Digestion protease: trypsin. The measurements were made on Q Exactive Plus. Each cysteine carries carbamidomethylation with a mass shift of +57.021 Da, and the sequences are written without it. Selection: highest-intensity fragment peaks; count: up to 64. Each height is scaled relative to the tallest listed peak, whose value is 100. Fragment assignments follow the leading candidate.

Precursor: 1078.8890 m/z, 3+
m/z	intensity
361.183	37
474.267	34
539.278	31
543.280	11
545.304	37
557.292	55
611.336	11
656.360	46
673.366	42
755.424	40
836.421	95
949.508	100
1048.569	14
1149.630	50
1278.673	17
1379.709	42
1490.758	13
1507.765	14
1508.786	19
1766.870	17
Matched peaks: {"y3": 361.183, "y4": 474.267, "y5": 545.304, "y6": 673.366, "y7": 836.421, "y8": 949.508, "y9": 1048.569, "y10": 1149.630, "y11": 1278.673, "y12": 1379.709, "y13": 1507.765, "y15": 1766.870, "b6": 557.292, "b7": 656.360, "b8": 755.424, "y13-NH3": 1490.758, "y28-H2O^2": 1508.786, "b6-H2O": 539.278}
Shortlist:
1. VTDGALVVVDTIEGVCVQTETVLYQALGER | 99%
Formula: C140H232N36O49S
Calculated monoisotopic mass: 3233.6490 Da
Precursor mass error: -1.2 ppm
Explained intensity: 97%
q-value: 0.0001
Protein's organism: Plasmodium berghei
Order not shown by the fragments: V1-L6, V9-V15, C16-V17, G28-R30